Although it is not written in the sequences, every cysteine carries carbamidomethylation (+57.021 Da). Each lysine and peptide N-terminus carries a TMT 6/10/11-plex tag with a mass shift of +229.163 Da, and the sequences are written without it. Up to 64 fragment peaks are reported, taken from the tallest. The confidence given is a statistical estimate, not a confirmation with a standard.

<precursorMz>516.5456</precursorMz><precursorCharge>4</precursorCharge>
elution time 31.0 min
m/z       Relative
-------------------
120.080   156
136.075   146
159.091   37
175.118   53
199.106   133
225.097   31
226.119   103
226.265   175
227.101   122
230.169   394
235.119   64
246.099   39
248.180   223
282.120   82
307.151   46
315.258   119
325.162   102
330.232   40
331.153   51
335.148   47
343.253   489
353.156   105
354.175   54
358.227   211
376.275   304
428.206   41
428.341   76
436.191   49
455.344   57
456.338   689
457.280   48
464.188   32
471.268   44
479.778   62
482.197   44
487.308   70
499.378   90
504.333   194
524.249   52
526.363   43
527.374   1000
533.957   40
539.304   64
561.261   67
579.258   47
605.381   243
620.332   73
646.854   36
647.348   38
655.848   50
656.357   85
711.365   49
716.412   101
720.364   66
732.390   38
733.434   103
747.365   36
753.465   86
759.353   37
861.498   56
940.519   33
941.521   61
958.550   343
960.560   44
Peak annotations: 376.275 y1, 504.333 y2, 605.381 y3, 733.434 y4, 861.498 y5, 958.550 y6, 479.778 y6(2+), 620.332 y9(2+), 655.848 y10(2+), 343.253 b1, 456.338 b2, 527.374 b3, 753.465 b5, 487.308 y2-17, 716.412 y4-17, 941.521 y6-17, 471.268 y6-17(2+), 539.304 y7-18(2+), 646.854 y10-18(2+), 711.365 y11-18(2+), 315.258 a1, 428.341 a2, 499.378 a3, 199.106 internal-PE-28, 225.097 internal-SH, 226.119 internal-PQ, 227.101 internal-PE, 235.119 internal-HP, 282.120 internal-GSH, 353.156 internal-AGSH, 354.175 internal-PQQ, 230.169 whole tag
First choice: LLAPEAGSHPQQTQK 0.99
Molecular formula: C85[13C]8H153N23[15N]2O27
Mass error: -2.1 ppm
Explained intensity: 71%
Bond coverage: 11 of 14
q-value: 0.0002
Organism: Homo sapiens
Measured neutral mass: 2062.153 Da
Order taken from the database: P4-E5, G7-H9

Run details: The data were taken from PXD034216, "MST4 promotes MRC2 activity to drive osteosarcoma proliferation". Sample: Homo sapiens. Experimental condition: strain: SaOS-2; material: osteosarcoma cells; tmt mix: MST4 overexpression and empty vector control, three replicates each. The digest was prepared with trypsin. Recorded with HCD fragmentation (instrument: Orbitrap Fusion).